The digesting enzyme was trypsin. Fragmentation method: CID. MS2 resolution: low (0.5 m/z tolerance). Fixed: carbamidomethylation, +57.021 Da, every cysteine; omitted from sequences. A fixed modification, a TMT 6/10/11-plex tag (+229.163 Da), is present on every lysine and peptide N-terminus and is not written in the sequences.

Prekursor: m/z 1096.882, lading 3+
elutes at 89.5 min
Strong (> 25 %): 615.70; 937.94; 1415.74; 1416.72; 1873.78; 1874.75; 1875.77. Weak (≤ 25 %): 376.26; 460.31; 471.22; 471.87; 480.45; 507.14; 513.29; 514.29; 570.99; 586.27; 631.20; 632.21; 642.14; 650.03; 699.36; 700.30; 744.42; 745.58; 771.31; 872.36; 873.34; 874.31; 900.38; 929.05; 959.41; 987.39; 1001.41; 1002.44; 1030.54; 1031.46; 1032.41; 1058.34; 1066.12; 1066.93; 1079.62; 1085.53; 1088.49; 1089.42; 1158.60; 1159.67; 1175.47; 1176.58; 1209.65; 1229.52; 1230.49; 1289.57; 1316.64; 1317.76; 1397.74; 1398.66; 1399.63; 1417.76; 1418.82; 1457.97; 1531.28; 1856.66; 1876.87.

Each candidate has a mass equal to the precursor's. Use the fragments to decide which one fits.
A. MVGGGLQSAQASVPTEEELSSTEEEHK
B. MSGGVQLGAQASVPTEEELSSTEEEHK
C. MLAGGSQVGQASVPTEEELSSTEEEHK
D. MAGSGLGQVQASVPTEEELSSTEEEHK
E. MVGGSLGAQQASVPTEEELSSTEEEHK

A = MVGGGLQSAQASVPTEEELSSTEEEHK. Matched b and y ion counts: 23 for A, 19 for B, 19 for C, 18 for D and 19 for E.

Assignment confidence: 0.99
Explained peaks: [(376.26, "y(1)"), (460.31, "b(2)"), (480.45, "b(8)²⁺"), (513.29, "y(2)"), (514.29, "y(2) iso1"), (615.70, "b(11)²⁺"), (631.20, "b(5)"), (632.21, "b(5) iso1"), (699.36, "b(13)-H2O²⁺"), (744.42, "b(6)"), (745.58, "b(6) iso1"), (771.31, "y(4)"), (872.36, "b(7) or b(16)²⁺"), (900.38, "y(5)"), (937.94, "y(14)²⁺"), (959.41, "b(8)"), (987.39, "y(15)²⁺"), (1001.41, "y(6)"), (1002.44, "y(6) iso1"), (1030.54, "b(9)"), (1031.46, "b(9) iso1"), (1066.12, "y(17)²⁺"), (1088.49, "y(7)"), (1089.42, "y(7) iso1"), (1158.60, "b(10)"), (1159.67, "b(10) iso1"), (1175.47, "y(8)"), (1176.58, "y(8) iso1"), (1229.52, "b(11)"), (1316.64, "b(12)"), (1397.74, "b(13)-H2O"), (1398.66, "b(13)-NH3"), (1415.74, "b(13)"), (1416.72, "b(13) iso1"), (1873.78, "y(14)")]